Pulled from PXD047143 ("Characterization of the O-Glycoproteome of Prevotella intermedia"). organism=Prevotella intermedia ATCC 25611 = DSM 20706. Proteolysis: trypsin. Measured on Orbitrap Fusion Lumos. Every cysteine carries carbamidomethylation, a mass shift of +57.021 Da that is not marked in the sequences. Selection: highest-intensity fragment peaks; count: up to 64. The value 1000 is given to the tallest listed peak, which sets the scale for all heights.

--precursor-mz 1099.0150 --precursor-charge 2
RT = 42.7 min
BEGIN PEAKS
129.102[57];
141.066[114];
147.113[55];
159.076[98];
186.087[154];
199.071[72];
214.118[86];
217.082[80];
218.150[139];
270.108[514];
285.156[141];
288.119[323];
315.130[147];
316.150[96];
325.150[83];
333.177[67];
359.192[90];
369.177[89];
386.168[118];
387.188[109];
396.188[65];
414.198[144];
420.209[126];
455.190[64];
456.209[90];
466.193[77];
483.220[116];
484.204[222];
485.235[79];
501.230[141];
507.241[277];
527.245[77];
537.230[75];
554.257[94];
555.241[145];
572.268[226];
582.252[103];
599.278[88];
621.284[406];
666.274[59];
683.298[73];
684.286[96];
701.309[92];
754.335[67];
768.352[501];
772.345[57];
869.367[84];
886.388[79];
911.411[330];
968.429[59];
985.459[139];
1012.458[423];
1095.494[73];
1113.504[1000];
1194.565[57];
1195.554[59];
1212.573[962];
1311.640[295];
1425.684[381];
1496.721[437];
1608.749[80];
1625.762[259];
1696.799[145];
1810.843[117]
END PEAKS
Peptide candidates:
  ASEVNAEANVVTTE(me)FNSSDAK	good
Modifications: methylation on E14 | Elemental formula: C91H145N25O38 | Residues the ladder does not order: A1-S2
Peak annotations: 129.102 [y(1)-18], 141.066 [b(2)-18], 147.113 [y(1)], 159.076 [b(2)], 186.087 [int(NA)], 199.071 [int(SE-18)], 214.118 [int(VN)], 217.082 [int(SE)], 218.150 [y(2)], 270.108 [b(3)-18], 285.156 [int(VNA)], 288.119 [b(3)], 315.130 [int(NAE)], 316.150 [y(3)-17], 333.177 [y(3)], 359.192 [a(4)], 369.177 [b(4)-18], 386.168 [int(NAEA)], 387.188 [b(4)], 414.198 [int(EVNA)], 420.209 [y(4)], 483.220 [b(5)-18], 484.204 [b(5)-17], 501.230 [b(5)], 507.241 [y(5)], 554.257 [b(6)-18], 555.241 [b(6)-17], 572.268 [b(6)], 621.284 [y(6)], 683.298 [b(7)-18], 684.286 [b(7)-17], 701.309 [b(7)], 754.335 [b(8)-18], 768.352 [y(7)], 772.345 [b(8)], 869.367 [b(9)-17], 886.388 [b(9)], 911.411 [y(8)], 968.429 [b(10)-17], 985.459 [b(10)], 1012.458 [y(9)], 1095.494 [y(10)-18], 1113.504 [y(10)], 1194.565 [y(11)-18], 1195.554 [y(11)-17], 1212.573 [y(11)], 1311.640 [y(12)], 1425.684 [y(13)], 1496.721 [y(14)], 1608.749 [y(15)-17], 1625.762 [y(15)], 1696.799 [y(16)], 1810.843 [y(17)]